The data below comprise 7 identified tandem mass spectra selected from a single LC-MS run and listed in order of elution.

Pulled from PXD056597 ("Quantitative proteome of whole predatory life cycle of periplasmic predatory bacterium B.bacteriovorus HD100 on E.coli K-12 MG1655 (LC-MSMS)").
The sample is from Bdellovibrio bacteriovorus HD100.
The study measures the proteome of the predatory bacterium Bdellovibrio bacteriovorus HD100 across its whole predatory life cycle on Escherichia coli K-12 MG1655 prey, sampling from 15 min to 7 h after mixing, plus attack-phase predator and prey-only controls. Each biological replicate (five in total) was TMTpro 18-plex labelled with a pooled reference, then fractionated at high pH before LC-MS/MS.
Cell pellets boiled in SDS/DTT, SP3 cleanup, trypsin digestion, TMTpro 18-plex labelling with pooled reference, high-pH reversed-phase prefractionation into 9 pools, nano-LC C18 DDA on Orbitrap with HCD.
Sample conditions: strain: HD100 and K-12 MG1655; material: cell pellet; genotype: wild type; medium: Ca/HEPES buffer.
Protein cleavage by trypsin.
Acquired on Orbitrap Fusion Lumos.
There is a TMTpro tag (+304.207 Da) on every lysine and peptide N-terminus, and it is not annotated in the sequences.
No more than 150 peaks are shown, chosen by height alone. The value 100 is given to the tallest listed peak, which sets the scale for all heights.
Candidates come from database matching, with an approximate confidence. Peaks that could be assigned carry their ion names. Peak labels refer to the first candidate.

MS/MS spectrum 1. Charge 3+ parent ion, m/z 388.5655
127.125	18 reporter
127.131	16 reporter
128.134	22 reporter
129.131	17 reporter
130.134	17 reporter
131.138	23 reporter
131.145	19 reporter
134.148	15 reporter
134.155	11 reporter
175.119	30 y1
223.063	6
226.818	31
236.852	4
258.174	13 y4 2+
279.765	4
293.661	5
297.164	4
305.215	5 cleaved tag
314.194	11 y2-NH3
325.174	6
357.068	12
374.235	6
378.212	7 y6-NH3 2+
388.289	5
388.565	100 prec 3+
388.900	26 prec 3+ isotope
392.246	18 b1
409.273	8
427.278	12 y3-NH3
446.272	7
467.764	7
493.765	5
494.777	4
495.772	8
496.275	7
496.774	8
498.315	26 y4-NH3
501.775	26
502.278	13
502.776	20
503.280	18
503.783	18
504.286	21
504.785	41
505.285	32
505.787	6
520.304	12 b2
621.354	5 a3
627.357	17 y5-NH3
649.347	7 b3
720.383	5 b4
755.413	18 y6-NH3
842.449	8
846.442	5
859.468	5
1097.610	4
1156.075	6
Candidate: SQEAIRR
Certainty: 0.98
Also possible: none
Elemental formula: C42[13C]7H87N15[15N]2O15 | Mass error: +0.3 ppm | Bond coverage: 5 of 6 | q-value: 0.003 | Precursor neutral mass: 1162.675 Da

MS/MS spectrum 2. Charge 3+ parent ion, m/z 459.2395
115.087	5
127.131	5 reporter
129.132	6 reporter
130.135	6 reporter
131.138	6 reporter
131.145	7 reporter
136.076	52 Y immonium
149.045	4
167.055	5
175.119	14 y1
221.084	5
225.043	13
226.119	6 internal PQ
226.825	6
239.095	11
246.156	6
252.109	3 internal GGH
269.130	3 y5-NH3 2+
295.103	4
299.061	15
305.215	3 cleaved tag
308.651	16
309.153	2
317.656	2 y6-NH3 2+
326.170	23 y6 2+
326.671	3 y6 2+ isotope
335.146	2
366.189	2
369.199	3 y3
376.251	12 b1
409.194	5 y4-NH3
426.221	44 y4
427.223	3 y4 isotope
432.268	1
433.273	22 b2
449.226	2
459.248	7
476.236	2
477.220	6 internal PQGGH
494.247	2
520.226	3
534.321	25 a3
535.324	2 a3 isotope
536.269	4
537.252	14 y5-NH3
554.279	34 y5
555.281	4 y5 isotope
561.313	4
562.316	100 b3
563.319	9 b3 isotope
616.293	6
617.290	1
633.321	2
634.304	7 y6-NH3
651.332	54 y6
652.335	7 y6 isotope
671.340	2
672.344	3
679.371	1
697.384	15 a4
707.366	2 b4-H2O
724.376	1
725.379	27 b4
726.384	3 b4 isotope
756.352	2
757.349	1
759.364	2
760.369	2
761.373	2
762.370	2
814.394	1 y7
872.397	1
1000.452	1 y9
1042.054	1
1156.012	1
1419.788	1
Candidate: AGEYPQGGHR
Certainty: 0.99
Also possible: none
Elemental formula: C53[13C]7H91N17[15N]2O18 | Mass error: +0.1 ppm | Bond coverage: 8 of 9 | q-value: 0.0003 | Precursor neutral mass: 1374.697 Da

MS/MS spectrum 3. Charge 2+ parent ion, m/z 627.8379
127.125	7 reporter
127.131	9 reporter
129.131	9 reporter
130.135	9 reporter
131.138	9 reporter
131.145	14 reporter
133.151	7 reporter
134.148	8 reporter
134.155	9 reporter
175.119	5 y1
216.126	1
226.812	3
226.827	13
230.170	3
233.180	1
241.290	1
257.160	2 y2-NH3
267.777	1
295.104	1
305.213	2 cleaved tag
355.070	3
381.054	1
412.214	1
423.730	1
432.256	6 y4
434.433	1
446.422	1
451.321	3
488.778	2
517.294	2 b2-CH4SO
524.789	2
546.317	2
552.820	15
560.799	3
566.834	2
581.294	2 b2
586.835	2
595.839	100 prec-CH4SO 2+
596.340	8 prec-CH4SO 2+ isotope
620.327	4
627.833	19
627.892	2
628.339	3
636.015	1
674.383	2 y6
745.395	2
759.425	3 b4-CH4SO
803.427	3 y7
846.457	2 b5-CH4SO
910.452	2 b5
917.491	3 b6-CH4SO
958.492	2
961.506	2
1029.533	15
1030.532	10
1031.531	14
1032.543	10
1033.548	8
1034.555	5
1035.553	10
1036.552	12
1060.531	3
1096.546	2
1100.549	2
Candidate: M[Oxidation]ELESAVR
Certainty: 0.90
Also possible: none
Elemental formula: C46[13C]7H92N12[15N]2O18S | Mass error: +0.2 ppm | Bond coverage: 5 of 7 | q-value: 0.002 | Precursor neutral mass: 1253.661 Da

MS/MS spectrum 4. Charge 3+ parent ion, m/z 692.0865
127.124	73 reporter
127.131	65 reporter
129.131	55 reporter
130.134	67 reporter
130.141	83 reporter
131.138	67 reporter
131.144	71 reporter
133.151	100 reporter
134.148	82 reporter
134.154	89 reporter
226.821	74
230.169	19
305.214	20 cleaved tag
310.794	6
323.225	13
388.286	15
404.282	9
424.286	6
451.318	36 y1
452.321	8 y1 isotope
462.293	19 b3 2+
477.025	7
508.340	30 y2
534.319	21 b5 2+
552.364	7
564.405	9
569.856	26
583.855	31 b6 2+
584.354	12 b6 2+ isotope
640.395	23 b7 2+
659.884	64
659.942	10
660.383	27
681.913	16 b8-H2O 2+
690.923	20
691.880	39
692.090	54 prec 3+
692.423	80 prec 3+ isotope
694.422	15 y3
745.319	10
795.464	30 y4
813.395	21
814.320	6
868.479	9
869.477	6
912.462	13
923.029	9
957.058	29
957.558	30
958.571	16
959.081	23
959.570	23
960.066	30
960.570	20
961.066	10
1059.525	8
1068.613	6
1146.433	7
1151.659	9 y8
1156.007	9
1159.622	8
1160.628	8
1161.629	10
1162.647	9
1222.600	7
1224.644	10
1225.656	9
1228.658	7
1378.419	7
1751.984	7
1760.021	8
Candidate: KADGSVITWGK
Certainty: 0.99
Also possible: none
Elemental formula: C76[13C]21H159N17[15N]6O25 | Mass error: -1.3 ppm | Bond coverage: 7 of 10 | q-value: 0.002 | Precursor neutral mass: 2073.238 Da

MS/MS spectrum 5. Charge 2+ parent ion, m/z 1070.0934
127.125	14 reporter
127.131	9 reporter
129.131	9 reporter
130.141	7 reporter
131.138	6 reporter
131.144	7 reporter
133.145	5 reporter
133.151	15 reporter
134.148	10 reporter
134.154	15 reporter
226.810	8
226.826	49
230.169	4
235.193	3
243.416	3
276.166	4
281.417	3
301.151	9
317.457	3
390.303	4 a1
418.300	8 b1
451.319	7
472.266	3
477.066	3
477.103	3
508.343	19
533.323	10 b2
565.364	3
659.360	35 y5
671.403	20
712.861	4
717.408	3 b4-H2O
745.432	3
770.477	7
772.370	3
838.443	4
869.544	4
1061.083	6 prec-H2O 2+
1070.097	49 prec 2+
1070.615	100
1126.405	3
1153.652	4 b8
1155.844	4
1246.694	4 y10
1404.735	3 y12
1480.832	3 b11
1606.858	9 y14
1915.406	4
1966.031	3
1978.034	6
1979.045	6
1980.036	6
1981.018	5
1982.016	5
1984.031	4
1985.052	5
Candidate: LDTTGTFILVDHSIFR
Certainty: 0.90
Also possible: none
Elemental formula: C92[13C]7H156N22[15N]2O28 | Mass error: +1.2 ppm | Bond coverage: 6 of 15 | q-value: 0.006 | Precursor neutral mass: 2138.172 Da

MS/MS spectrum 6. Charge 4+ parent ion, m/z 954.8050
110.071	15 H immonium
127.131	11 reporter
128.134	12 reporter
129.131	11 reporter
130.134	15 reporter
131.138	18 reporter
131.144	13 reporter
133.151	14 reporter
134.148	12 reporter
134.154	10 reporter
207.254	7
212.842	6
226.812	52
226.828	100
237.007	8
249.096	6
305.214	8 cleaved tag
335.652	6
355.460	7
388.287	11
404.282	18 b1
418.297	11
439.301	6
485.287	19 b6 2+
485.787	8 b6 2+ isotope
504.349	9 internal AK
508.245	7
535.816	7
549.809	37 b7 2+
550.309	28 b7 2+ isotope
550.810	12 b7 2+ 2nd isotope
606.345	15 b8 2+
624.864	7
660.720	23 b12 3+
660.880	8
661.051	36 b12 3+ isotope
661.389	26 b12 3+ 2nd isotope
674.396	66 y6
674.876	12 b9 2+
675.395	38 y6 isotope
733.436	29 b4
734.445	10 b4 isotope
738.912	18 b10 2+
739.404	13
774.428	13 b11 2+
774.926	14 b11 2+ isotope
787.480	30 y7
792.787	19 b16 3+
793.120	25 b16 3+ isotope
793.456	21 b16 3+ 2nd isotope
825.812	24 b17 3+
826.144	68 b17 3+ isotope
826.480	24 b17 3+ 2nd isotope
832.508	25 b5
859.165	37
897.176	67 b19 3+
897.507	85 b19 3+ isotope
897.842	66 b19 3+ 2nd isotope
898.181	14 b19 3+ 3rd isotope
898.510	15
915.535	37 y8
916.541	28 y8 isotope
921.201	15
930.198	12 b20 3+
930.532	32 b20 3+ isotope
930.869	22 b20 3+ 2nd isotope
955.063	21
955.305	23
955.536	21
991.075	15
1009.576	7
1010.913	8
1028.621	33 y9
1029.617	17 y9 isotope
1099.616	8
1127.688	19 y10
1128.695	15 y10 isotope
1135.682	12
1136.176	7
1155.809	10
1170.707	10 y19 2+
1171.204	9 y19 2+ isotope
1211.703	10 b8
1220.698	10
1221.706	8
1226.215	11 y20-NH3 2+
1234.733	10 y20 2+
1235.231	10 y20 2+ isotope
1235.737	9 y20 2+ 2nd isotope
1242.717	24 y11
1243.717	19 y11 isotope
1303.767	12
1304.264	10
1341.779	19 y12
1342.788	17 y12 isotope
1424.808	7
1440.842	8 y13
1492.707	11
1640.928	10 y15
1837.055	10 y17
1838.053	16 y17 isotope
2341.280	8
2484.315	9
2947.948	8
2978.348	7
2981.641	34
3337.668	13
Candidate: VITDVHEIHQAKPVAEVVDVIQLPAFLAR
Certainty: 0.99
Also possible: none
Elemental formula: C163[13C]14H289N41[15N]4O47 | Mass error: -1.3 ppm | Bond coverage: 19 of 28 | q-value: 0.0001 | Precursor neutral mass: 3815.191 Da

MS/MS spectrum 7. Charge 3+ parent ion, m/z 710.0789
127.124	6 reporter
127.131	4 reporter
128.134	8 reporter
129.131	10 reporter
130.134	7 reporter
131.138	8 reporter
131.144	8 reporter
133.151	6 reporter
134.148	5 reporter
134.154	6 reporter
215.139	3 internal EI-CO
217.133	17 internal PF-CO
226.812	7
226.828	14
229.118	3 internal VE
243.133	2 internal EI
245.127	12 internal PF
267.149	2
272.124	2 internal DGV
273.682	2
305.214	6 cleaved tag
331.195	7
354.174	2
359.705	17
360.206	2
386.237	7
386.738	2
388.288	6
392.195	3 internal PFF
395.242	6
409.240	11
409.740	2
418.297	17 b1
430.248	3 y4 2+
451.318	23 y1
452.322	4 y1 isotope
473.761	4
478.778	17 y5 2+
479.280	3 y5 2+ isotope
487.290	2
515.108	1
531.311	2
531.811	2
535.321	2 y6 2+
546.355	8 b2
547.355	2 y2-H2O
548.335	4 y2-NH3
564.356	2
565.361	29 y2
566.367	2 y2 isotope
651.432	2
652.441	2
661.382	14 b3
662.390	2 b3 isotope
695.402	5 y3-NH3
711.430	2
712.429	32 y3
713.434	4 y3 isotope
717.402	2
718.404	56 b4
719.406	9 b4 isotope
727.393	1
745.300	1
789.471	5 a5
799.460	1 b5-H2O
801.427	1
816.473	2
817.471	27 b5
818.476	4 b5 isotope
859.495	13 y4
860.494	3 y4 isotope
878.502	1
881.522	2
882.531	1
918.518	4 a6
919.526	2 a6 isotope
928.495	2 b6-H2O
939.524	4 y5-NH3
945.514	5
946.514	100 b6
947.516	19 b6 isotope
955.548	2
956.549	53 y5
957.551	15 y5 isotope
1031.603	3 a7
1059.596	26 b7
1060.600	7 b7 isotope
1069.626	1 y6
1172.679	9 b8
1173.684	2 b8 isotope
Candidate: IQDGVEILPFFNK
Certainty: 0.99
Also possible: none
Elemental formula: C88[13C]14H160N18[15N]4O26 | Mass error: -3.6 ppm | Bond coverage: 12 of 12 | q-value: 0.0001 | Precursor neutral mass: 2127.215 Da